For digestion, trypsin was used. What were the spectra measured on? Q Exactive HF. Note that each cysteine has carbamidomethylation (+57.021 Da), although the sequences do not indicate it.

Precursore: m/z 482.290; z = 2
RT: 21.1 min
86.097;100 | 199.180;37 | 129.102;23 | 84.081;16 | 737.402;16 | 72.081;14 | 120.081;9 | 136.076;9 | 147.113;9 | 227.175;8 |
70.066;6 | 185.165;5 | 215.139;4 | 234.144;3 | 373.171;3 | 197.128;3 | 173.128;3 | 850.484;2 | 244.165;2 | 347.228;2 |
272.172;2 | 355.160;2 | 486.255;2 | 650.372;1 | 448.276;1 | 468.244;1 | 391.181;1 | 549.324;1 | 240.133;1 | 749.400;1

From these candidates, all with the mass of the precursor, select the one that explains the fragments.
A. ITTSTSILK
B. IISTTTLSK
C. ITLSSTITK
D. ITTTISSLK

Candidate B. Matched b and y ion counts: 3 for A, 9 for B, 4 for C and 4 for D.

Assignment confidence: 99%
Fragment annotation:
147.113	y(1)
234.144	y(2)
347.228	y(3)
448.276	y(4)
549.324	y(5)
650.372	y(6)
737.402	y(7)
850.484	y(8)
227.175	b(2)
129.102	y(1)-18
199.180	a(2)
197.128	internal-TL-18
215.139	internal-TL
391.181	internal-STTT
84.081	imm(K-17)
86.097	imm(L/I)